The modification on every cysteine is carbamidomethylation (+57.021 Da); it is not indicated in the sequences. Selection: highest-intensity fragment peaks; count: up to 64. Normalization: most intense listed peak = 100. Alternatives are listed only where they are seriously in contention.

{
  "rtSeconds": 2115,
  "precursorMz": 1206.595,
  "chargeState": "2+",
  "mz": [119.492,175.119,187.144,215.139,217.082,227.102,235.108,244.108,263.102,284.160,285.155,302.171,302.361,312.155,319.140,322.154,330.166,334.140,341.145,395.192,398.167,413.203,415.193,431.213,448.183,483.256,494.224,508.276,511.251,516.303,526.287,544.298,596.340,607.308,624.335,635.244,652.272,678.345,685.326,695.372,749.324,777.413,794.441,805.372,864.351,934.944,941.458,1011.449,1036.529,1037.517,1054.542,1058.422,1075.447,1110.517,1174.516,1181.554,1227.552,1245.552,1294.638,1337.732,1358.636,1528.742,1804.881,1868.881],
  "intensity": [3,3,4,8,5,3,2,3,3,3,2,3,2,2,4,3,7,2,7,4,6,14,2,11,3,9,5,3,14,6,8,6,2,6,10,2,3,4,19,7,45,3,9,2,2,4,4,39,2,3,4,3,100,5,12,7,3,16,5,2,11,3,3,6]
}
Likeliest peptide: TLSELPENGIIAVPNDPSNEM[Oxidation]R [50%]; TLSELPENGLIAVPNDPSNEM[Oxidation]R [50%]
Observed mass: 2411.175 Da
Fragment assignments for the leading candidate: 1075.447 is y(9)+; 749.324 is y(6)+; 1011.449 is y(9)-CH4SO+; 685.326 is y(6)-CH4SO+; 1245.552 is y(11)+; 413.203 is b(4)-H2O+; 511.251 is int(PENGI); 1174.516 is y(10)+; 1358.636 is y(12)+; 431.213 is b(4)+; 624.335 is int(PENGII); 526.287 is b(5)-H2O+; 215.139 is b(2)+; 330.166 is int(LSE); 341.145 is int(PEN); 1181.554 is y(11)-CH4SO+; 544.298 is b(5)+; 516.303 is a(5)+; 1868.881 is y(17)+; 398.167 is int(PENG); 1110.517 is y(10)-CH4SO+; 217.082 is int(SE); 1294.638 is y(12)-CH4SO+; 1054.542 is b(10)+; 187.144 is a(2)+; 941.458 is b(9)+; 934.944 is y(17)++; 1804.881 is y(17)-CH4SO+; 1227.552 is y(11)-H2O+; 227.102 is int(PE); 1037.517 is b(10)-NH3+; 302.171 is b(3)+; 322.154 is y(2)+; 652.272 is y(5)+; 1058.422 is y(9)-NH3+; 175.119 is y(1)+; 1528.742 is y(14)+; 284.160 is b(3)-H2O+; 864.351 is y(7)+; 1036.529 is b(10)-H2O+; 285.155 is int(NGI); 635.244 is y(5)-NH3+; 1337.732 is b(13)+; 312.155 is int(LSE-H2O)

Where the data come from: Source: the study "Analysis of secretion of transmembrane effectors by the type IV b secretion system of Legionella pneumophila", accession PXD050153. Biological source: Legionella pneumophila. The digestion used trypsin. Acquisition details: instrument Q Exactive, fragmentation HCD.